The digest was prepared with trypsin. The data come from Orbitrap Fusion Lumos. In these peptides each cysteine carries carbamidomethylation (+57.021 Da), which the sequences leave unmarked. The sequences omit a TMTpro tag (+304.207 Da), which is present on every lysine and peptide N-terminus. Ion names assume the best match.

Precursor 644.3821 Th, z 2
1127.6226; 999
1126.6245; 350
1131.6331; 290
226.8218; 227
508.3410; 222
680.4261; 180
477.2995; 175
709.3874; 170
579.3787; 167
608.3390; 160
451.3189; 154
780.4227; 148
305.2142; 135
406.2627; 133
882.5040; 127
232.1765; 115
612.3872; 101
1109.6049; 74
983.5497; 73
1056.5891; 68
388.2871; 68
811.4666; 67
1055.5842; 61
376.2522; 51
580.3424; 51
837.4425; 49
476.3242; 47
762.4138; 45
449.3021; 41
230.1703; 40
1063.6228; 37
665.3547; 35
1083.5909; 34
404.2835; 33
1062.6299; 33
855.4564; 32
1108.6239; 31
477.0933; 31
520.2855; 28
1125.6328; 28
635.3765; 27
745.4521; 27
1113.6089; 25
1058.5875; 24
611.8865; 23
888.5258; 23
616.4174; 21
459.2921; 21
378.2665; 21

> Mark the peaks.
451.3189,y1 +K
508.3410,y2 +G
579.3787,y3 +A
680.4261,y4 +T
811.4666,y5 +M
882.5040,y6 +A
406.2627,b1 +T
477.2995,b2 +A
608.3390,b3 +M
709.3874,b4 +T
780.4227,b5 +A
837.4425,b6 +G
459.2921,b2-H2O
762.4138,b5-H2O
378.2665,a1
449.3021,a2
580.3424,a3
635.3765,precursor-H2O^2+
305.2142,tag ion

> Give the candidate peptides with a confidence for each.
TAMTAGK
Probability correct: 99%

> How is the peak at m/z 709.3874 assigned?
Peak at m/z 709.3874, assigned b4: the first 4 residues (TAMT), charge 1+.

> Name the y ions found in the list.
y1, y2, y3, y4, y5 and y6.

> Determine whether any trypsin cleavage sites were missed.
No site was missed.

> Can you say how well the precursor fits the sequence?
The error is -1.3 ppm, given a calculated m/z of 644.3830.